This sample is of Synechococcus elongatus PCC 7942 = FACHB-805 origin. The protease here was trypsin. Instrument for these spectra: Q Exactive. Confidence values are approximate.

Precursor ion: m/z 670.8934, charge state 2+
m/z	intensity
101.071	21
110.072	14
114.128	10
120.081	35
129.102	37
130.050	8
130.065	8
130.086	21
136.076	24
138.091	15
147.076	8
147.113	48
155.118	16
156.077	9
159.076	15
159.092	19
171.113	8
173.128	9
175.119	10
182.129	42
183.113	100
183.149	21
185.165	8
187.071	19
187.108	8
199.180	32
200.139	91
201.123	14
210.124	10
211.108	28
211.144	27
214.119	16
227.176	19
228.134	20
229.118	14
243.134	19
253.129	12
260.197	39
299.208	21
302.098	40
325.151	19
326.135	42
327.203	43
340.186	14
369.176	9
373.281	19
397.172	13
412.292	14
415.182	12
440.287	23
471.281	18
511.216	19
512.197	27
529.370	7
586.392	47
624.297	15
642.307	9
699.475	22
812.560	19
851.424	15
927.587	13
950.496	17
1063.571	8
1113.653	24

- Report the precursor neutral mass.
  Applying (m/z − 1.00728) × 2 yields 1339.772 Da.

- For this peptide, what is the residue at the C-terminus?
  Lysine, symbol K.

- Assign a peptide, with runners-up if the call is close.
  QVDADLLGGVIIK (0.99)

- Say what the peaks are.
  147.113 = y1, 260.197 = y2, 373.281 = y3, 529.370 = y5, 586.392 = y6, 699.475 = y7, 812.560 = y8, 927.587 = y9, 1113.653 = y11, 228.134 = b2, 642.307 = b6, 129.102 = y1-H2O, 130.086 = y1-NH3, 210.124 = b2-H2O, 211.108 = b2-NH3, 325.151 = b3-H2O, 326.135 = b3-NH3, 397.172 = b4-NH3, 511.216 = b5-H2O, 512.197 = b5-NH3, 624.297 = b6-H2O, 851.424 = b9-H2O, 950.496 = b10-H2O, 1063.571 = b11-H2O, 101.071 = a1, 200.139 = a2, 159.076 = internal-DA-CO, 171.113 = internal-LG, 187.071 = internal-DA, 199.180 = internal-LL-CO, 201.123 = internal-DL-CO, 214.119 = internal-GGV, 227.176 = internal-LL, 229.118 = internal-DL, 302.098 = internal-DAD, 327.203 = internal-LGGV, 415.182 = internal-DADL

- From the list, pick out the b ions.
  b2 and b6.